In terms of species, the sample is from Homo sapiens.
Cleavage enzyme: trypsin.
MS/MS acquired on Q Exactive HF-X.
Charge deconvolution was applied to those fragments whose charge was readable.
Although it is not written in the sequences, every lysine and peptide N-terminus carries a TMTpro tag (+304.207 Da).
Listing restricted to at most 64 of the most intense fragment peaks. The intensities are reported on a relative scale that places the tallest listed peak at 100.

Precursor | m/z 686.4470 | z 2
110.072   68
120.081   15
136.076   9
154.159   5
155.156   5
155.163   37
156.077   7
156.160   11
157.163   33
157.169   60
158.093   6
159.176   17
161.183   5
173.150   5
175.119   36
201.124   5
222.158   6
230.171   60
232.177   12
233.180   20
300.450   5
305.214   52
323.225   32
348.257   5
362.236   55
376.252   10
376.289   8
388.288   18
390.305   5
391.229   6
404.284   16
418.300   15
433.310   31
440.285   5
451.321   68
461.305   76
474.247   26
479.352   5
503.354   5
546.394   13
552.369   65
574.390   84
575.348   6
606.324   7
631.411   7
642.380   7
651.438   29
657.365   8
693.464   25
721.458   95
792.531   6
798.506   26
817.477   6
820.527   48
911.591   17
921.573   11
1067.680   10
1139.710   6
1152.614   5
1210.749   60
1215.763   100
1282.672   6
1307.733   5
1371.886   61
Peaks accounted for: 120.08: immonium F, 201.12: internal VT, 305.21: whole tag, 362.24: b_1, 433.31: a_2, 451.32: y_1, 461.31: b_2, 546.39: a_3, 552.37: y_2, 574.39: b_3, 651.44: y_3, 693.46: a_4, 721.46: b_4, 792.53: a_5, 798.51: y_4, 820.53: b_5, 911.59: y_5, 921.57: b_6, 1371.89: precursor
Possible sequences:
1) GVLFVTK (high, 99%)
Formula: C53[13C]14H112N10[15N]4O15
Theoretical neutral mass: 1370.8783 Da
Mass error: +0.9 ppm
Intensity explained: 50%
Bond coverage: 6 of 6
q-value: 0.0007
Protein match: Intermembrane lipid transfer protein VPS13A (VPS13A, Q96RL7)
Protein's organism: Homo sapiens
Precursor neutral mass: 1370.879 Da